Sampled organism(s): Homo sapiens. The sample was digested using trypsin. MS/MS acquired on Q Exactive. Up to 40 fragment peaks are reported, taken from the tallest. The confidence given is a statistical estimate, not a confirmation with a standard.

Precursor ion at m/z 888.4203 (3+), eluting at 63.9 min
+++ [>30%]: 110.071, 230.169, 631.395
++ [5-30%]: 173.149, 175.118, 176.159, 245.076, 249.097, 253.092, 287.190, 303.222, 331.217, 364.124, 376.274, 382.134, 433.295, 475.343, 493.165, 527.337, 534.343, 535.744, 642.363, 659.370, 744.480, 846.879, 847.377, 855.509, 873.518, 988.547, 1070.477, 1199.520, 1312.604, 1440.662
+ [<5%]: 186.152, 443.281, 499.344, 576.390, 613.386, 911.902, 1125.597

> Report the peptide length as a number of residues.
Its length is 19 residues.

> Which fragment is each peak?
376.274  y(1)+ +K(+229.16)
433.295  y(2)+ +G
534.343  y(3)+ +T
631.395  y(4)+ +P
744.480  y(5)+ +I
873.518  y(6)+ +E
988.547  y(7)+ +D
1125.597  y(8)+ +H
331.217  b(1)+ +(+229.16)-T
527.337  b(3)+ +PV
642.363  b(4)+ +D
613.386  y(4)-H2O+
855.509  y(6)-H2O+
1070.477  b(8)-H3PO4+
1199.520  b(9)-H3PO4+
1312.604  b(10)-H3PO4+
1440.662  b(11)-H3PO4+
846.879  b(13)-H3PO4++
303.222  a(1)+
499.344  a(3)+
245.076  DE internal
253.092  HD internal
364.124  HDE-H2O internal
382.134  HDE internal
110.071  imm(H)
230.169  whole tag
847.377  b(13)-H3PO4++ iso1

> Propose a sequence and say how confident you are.
(+229.16)-TPVDES(+79.97)DDEIQHDEIPTGK(+229.16) (prob. 99%)

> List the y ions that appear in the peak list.
y1, y2, y3, y4, y5, y6, y7 and y8.

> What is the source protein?
Myopalladin (MYPN, Q86TC9), residues 923 to 941.